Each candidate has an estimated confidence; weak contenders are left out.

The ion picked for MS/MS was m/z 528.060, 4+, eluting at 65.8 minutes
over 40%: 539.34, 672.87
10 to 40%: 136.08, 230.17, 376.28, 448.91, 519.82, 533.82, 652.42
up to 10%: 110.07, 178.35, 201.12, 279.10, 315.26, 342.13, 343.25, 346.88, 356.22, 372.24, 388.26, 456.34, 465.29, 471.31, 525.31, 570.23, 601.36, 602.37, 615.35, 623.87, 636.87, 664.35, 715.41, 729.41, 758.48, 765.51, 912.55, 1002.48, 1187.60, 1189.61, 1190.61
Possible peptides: {"[+229.1629]-LLYRPGHYDILYK[+229.1629]": 0.99}
Molecular formula: C96[13C]8H159N21[15N]2O23
Backbone bonds with an ion: 10 of 12
Observed mass: 2108.211 Da
Residues the ladder does not order: Y3-R4, P5-G6
Annotated peaks: 376.28 y1 | 539.34 y2 | 652.42 y3 | 765.51 y4 | 343.25 b1 | 456.34 b2 | 388.26 b4²⁺ | 465.29 b6²⁺ | 533.82 b7²⁺ | 356.22 b7³⁺ | 615.35 b8²⁺ | 672.87 b9²⁺ | 448.91 b9³⁺ | 729.41 b10²⁺ | 758.48 b4-NH3 | 912.55 b6-NH3 | 525.31 b7-NH3²⁺ | 664.35 b9-NH3²⁺ | 315.26 a1 | 279.10 internal YD | 570.23 internal PGHYD | 110.07 imm. H | 136.08 imm. Y | 230.17 intact tag

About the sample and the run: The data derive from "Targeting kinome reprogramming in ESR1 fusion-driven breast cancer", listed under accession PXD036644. Species in the dataset: Homo sapiens and Mus musculus. The sample: material: patient-derived xenograft tumor; clinical group: ER-positive breast cancer; fraction: 05. Proteins were cut into peptides with trypsin. Acquired on LTQ Orbitrap with HCD.